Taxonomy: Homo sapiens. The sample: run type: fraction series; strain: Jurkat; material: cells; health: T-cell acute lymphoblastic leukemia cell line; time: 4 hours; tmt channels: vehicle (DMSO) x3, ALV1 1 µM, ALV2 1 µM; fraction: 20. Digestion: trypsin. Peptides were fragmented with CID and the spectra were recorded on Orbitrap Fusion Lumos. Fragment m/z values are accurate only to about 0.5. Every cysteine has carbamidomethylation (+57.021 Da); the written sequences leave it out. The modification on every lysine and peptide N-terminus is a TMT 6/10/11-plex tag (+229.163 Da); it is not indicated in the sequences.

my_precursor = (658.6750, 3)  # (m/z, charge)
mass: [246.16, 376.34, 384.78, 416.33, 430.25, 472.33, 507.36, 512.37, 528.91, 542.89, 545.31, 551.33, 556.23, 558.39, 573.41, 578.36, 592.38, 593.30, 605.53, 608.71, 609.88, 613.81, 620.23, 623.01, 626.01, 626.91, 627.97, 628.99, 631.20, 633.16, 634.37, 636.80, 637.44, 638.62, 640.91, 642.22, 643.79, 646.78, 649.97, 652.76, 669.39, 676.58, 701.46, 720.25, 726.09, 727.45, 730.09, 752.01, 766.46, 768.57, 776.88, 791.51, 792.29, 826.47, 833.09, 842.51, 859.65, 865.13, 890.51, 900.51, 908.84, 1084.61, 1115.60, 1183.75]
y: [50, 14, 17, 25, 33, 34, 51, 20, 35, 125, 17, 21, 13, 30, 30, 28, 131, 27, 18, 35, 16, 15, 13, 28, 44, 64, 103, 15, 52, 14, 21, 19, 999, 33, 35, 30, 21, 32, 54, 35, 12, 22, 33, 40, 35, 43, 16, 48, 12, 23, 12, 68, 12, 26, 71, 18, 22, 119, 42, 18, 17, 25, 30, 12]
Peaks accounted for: y2 246.16; b5++ 430.25; y4 472.33; b7++ 507.36; b8++ 542.89; y11++ 558.39; y5 573.41; b9++ 592.38; b10++ 627.97; b11++ 701.46; y6 720.25; b12++ 752.01; b5 859.65; b14++ 865.13; y8 890.51; b8 1084.61; y11 1115.60
Proposed sequence: RLEACPGAVAM[Oxidation]TPEAR [0.99]
PTMs: oxidation on M11
Molecular formula: C79[13C]4H141N24[15N]O26S2
Precursor error: +0.3 ppm
Intensity explained: 30%
Cleavages seen: 8 of 15
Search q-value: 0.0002
Protein match: Cysteine-rich protein 2-binding protein (KAT14, Q9H8E8)
Location: 474-489
Neutral mass: 1973.003 Da
Order not fixed by the main ion series: R1-C5, P6-G7, P13-E14, A15-R16